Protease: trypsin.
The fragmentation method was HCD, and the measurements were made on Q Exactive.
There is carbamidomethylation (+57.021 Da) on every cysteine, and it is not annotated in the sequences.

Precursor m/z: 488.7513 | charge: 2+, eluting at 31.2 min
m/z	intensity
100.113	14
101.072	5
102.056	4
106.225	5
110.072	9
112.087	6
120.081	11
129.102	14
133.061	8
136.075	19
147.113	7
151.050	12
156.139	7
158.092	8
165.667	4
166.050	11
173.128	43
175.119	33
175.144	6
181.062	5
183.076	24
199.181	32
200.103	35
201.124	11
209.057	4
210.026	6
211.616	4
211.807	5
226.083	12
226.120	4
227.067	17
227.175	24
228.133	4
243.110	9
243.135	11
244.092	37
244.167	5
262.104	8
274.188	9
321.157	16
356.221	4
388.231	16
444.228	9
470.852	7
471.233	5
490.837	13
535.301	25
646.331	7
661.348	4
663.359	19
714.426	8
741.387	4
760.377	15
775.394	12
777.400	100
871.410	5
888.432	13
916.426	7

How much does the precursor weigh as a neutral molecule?
975.488 Da, which is the difference m/z − 1.00728 multiplied by 2.

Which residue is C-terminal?
R, arginine.

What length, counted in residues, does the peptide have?
8 residues long.

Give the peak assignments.
175.119: y1 +R
274.188: y2 +V
388.231: y3 +N
535.301: y4 +F
663.359: y5 +Q
777.400: y6 +N
200.103: b2 +AQ
158.092: y1-NH3
646.331: y5-NH3
760.377: y6-NH3
888.432: y7-NH3
183.076: b2-NH3
243.110: int QN
101.072: imm Q
112.087: imm R-NH3
120.081: imm F

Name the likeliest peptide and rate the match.
AQNQFNVR
Assignment confidence: 99%

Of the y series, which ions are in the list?
y1, y2, y3, y4, y5 and y6.

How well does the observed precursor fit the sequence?
Error -0.6 ppm vs. calculated m/z 488.7516.